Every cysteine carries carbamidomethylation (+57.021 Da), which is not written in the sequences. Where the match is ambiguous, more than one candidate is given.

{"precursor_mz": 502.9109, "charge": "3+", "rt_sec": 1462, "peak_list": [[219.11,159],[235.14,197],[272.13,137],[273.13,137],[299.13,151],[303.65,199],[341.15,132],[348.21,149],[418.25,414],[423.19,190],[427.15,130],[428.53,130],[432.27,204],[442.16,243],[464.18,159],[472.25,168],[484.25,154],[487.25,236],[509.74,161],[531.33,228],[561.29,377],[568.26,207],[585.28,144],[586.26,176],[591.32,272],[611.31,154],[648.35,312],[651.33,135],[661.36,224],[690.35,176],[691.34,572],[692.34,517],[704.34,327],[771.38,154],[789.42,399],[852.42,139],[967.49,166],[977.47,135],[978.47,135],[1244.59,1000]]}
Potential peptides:
1. VYYDLYEEREK | 0.90
PTMs: none
Chemical formula: C69H99N15O23
Monoisotopic mass: 1505.7038 Da
Precursor error: +4.7 ppm
From protein: 2-oxoglutarate dehydrogenase E1 component (sucA, Q57AX5)
Protein positions: 894-904
Protein's organism: Brucella abortus
Order not shown by the fragments: Y3-Y6, E8-K11
Peak labels: 561.29: y4, 690.35: y5, 1244.59: y9, 704.34: y10++, 235.14: a2, 442.16: internal YYD

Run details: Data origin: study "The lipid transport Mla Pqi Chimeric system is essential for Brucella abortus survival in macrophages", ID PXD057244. Organism(s): Brucella abortus. Conditions of this sample: material: cell lysate; extract: Strep-tag affinity pull-down of MpcA (MagStrep XT beads). The protein sample was treated with trypsin for digestion. Acquisition was done on timsTOF Pro.